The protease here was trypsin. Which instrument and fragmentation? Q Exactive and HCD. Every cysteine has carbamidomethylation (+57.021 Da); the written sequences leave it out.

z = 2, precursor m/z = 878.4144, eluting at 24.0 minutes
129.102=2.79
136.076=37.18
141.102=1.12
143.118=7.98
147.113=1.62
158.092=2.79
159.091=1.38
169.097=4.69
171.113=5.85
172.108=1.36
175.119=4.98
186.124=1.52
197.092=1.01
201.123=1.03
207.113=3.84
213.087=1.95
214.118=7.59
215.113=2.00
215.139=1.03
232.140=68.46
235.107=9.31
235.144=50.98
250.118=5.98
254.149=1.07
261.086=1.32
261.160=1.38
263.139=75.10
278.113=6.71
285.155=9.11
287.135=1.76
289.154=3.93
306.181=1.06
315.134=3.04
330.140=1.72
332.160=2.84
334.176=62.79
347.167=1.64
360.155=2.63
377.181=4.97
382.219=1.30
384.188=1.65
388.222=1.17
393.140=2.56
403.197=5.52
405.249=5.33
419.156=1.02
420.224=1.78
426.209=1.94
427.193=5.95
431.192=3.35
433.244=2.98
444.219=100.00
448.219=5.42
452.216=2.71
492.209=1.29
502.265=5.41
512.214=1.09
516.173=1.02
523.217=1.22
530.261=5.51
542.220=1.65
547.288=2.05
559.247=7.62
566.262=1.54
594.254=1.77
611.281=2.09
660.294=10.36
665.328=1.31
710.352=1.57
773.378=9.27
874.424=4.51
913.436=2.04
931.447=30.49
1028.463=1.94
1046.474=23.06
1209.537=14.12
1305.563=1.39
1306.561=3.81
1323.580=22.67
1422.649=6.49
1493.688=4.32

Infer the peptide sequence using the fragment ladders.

At charge 2+, a precursor m/z of 878.4144 gives a neutral mass of 1754.814 Da.

y series (read from the C-terminus; start 19.018, water plus a proton):
y1 175.119: +156.101 = R
y2 232.140: +57.021 = G
y3 347.167: +115.027 = D
y4 444.219: +97.052 = P
y5 559.247: +115.028 = D
y6 660.294: +101.047 = T
y7 773.378: +113.084 = L/I
y8 874.424: +101.046 = T
y9 931.447: +57.023 = G
y10 1046.474: +115.027 = D
y11 1209.537: +163.063 = Y
y12 1323.580: +114.043 = N
y13 1422.649: +99.069 = V
y14 1493.688: +71.039 = A
Beyond the last y ion, up to the whole peptide (MH+): 262.13 = a gap that could be V + Y

Starting from a proton (1.007), the b series reads from the N-terminus:
b2 263.139: +262.132 = a gap that could be V + Y
b3 334.176: +71.037 = A
b4 433.244: +99.068 = V
b5 547.288: +114.044 = N
b6 710.352: +163.064 = Y

That gives [262.132]AVNYDGTLTDPDGR; these steps do not settle the rest. Mass does not tell L from I, so L stands for either.

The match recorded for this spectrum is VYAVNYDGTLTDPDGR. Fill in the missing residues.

The gap of 262.132 is VY, calculated 262.132.
The peptide's calculated mass is 1754.811 Da.

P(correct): 99%
Matched peaks: {"y1": 175.12, "y2": 232.14, "y3": 347.17, "y4": 444.22, "y5": 559.25, "y6": 660.29, "y7": 773.38, "y8": 874.42, "y9": 931.45, "y10": 1046.47, "y11": 1209.54, "y12": 1323.58, "y13": 1422.65, "y14": 1493.69, "b2": 263.14, "b3": 334.18, "b4": 433.24, "b5": 547.29, "b6": 710.35, "y1-NH3": 158.09, "y2-NH3": 215.11, "y3-NH3": 330.14, "y4-H2O": 426.21, "y4-NH3": 427.19, "y5-NH3": 542.22, "y9-H2O": 913.44, "y10-H2O": 1028.46, "y12-H2O": 1305.56, "y12-NH3": 1306.56, "b5-NH3": 530.26, "a2": 235.14, "a3": 306.18, "a4": 405.25, "internal AV-CO": 143.12, "internal AV": 171.11, "internal VN-CO": 186.12, "internal YA-CO": 207.11, "internal DP": 213.09, "internal VN": 214.12, "internal TL": 215.14, "internal YA": 235.11, "internal NY-CO": 250.12, "internal NY": 278.11, "internal AVN": 285.16, "internal VNY": 377.18, "internal NYD": 393.14, "internal YAVN": 448.22, "internal VNYD": 492.21, "immonium Y": 136.08}